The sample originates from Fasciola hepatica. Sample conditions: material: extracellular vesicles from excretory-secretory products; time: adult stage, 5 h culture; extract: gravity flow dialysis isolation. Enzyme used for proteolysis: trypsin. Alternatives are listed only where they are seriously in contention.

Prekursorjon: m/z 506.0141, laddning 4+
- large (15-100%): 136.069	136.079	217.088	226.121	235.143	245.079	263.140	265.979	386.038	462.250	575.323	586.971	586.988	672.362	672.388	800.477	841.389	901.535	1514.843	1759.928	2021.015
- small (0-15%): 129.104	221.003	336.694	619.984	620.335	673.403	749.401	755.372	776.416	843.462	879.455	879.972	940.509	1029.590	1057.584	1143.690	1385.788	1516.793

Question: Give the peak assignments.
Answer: y3 at 462.250, y4 at 575.323, y5 at 672.388, y5++ at 336.694, y6 at 800.477, y7 at 901.535, y11 at 1385.788, y12 at 1514.843, y14++ at 879.972, y14+++ at 586.971, y15+++ at 619.984, b2 at 263.140, y12-NH3++ at 749.401, a2 at 235.143, DE internal at 245.079, Imm-Y at 136.079

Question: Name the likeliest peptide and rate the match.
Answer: YVDEEELNKTKPLWTR
Assignment confidence: confident, 99%

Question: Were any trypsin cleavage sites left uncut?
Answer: 1 in total, after K9.

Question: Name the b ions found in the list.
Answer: b2.